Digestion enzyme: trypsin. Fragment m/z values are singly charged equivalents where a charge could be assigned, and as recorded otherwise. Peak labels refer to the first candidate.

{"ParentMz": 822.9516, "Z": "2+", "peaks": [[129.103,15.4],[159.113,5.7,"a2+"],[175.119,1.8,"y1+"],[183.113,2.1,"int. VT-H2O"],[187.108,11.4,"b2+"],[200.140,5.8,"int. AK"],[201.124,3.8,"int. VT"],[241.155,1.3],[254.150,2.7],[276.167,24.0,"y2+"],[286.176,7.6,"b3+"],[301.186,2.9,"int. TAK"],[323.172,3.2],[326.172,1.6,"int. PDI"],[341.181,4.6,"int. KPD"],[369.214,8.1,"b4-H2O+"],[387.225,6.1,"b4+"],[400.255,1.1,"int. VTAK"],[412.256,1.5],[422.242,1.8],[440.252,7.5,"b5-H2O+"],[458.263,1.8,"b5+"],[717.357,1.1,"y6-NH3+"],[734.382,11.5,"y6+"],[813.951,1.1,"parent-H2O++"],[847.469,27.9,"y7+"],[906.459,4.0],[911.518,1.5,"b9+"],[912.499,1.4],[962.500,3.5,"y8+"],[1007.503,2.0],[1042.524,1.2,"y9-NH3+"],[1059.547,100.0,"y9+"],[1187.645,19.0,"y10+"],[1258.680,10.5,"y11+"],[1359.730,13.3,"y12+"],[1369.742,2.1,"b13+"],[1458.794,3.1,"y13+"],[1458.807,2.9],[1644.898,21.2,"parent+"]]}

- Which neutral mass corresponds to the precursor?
  Subtract 1.00728 from the m/z and multiply the result by 2: 1643.889 Da.

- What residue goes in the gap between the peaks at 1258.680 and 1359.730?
  The residue mass of threonine (T) is 101.048, which matches the gap of 101.050.

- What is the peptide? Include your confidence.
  {"SVVTAKPDIPVFDTR": "very high"}